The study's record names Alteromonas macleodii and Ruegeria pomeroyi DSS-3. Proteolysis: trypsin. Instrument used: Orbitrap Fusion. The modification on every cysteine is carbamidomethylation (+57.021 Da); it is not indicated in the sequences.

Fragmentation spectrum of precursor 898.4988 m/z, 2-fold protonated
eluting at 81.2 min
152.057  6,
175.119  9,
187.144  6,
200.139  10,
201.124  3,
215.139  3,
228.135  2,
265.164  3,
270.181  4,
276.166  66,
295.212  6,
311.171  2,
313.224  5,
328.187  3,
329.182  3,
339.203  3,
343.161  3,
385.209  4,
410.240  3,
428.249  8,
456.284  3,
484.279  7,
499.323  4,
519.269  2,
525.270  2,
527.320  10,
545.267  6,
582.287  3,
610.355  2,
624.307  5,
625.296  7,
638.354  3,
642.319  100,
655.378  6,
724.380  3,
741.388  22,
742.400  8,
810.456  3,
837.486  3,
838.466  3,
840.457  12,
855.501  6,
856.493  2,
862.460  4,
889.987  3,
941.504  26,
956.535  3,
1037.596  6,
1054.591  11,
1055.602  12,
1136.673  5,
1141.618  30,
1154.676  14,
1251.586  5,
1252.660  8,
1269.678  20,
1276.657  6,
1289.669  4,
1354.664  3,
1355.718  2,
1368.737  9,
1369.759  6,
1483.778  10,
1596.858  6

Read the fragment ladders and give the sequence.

A neutral mass of 1794.983 Da follows from the precursor at m/z 898.4988 with charge 2+.

y ladder, starting at 19.018 for water plus a proton, read from the C-terminus:
y1 175.119: +156.101 = R
y2 276.166: +101.047 = T
y 545.267: +269.101 = a gap of unknown composition
y 642.319: +97.052 = P
y 741.388: +99.069 = V
y 840.457: +99.069 = V
y 941.504: +101.047 = T
y 1054.591: +113.087 = L/I
y 1141.618: +87.027 = S
y 1269.678: +128.060 = Q
y 1368.737: +99.059 = V
y 1483.778: +115.041 = D
y 1596.858: +113.080 = L/I
Spacing between the final y ion and MH+: 199.13 = possibly A + K (order not shown)

Series: b; read from: N-terminus; start: a proton (1.007):
b2 200.139: +199.132 = possibly A + K (order not shown)
b3 313.224: +113.085 = L/I
b4 428.249: +115.025 = D
b5 527.320: +99.071 = V
b6 655.378: +128.058 = Q
b7 742.400: +87.022 = S
b8 855.501: +113.101 = L/I
b9 956.535: +101.034 = T
b10 1055.602: +99.067 = V
b11 1154.676: +99.074 = V

Result: <199.132>LDVQSLTVVP<269.101>TR, incomplete where a mass is shown. Each L may be isoleucine.

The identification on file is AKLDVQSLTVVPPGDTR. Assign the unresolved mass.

- AK: calculated 199.132, observed 199.132
- PGD: calculated 269.101, observed 269.101
Its calculated mass is 1794.984 Da, and the precursor gives 1794.983.

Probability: 99%
Assignments: 175.119 is y1+; 187.144 is internal LT-CO; 200.139 is b2+; 201.124 is internal SL; 215.139 is internal LT; 228.135 is internal VQ; 276.166 is y2+; 295.212 is b3-H2O+; 311.171 is internal QSL-H2O; 313.224 is b3+; 328.187 is internal LDV; 329.182 is internal QSL; 343.161 is internal DVQ; 410.240 is b4-H2O+; 428.249 is b4+; 456.284 is internal KLDV; 499.323 is a5+; 527.320 is b5+; 545.267 is y5+; 624.307 is y6-H2O+; 625.296 is y6-NH3+; 638.354 is b6-NH3+; 642.319 is y6+; 655.378 is b6+; 741.388 is y7+; 742.400 is b7+; 837.486 is b8-H2O+; 838.466 is b8-NH3+; 840.457 is y8+; 855.501 is b8+; 889.987 is p-NH3++; 941.504 is y9+; 956.535 is b9+; 1037.596 is b10-H2O+; 1054.591 is y10+; 1055.602 is b10+; 1136.673 is b11-H2O+; 1141.618 is y11+; 1154.676 is b11+; 1252.660 is y12-NH3+; 1269.678 is y12+; 1368.737 is y13+; 1483.778 is y14+; 1596.858 is y15+